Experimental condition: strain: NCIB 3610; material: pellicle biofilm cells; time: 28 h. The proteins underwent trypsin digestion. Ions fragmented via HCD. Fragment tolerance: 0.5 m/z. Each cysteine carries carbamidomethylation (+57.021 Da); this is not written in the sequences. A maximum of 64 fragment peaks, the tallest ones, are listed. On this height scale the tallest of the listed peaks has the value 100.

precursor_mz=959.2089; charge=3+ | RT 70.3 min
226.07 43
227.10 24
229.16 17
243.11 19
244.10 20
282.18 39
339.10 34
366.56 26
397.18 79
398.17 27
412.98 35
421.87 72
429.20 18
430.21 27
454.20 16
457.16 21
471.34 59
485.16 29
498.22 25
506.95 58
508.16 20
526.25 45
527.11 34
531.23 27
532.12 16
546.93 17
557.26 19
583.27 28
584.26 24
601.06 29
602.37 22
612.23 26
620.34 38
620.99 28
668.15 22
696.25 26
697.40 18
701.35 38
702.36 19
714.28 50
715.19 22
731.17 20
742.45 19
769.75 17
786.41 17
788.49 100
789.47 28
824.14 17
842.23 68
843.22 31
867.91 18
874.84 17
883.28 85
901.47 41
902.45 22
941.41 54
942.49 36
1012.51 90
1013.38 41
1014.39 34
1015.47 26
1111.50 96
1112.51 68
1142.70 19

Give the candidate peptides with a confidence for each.
TGGHTFIQVAVPALDEPQLLSGLTGLLK
Est. probability: 0.99
Next best: -

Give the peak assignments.
y8 = 788.49, b11 = 1111.50, b10 = 1012.51, y17^2 = 883.28, b8^2 = 421.87, b8 = 842.23, b11 isotope = 1112.51, b9^2 = 471.34, b10^2 = 506.95, b9 = 941.41, b7 = 714.28, b10 isotope = 1013.38, y9 = 901.47, y12^2 = 620.34, y7 = 701.35, b9 isotope = 942.49, b8 isotope = 843.22, b6 = 601.06, b6-H2O = 583.27, y8 isotope = 789.47, y4 = 430.21, y5 = 531.23, b7-H2O = 696.25, b7 isotope = 715.19, y9 isotope = 902.45, y11 = 1142.70, y7 isotope = 702.36, y14^2 = 742.45, y2-NH3 = 243.11, b17^2 = 867.91, b5 = 454.20

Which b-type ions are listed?
b5, b6, b7, b8, b9, b10, b11 and b17.

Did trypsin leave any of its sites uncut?
No, none.

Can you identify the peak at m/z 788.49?
The peak at m/z 788.49 is the ion y8, which here means the last 8 residues (SGLTGLLK), charge 1+.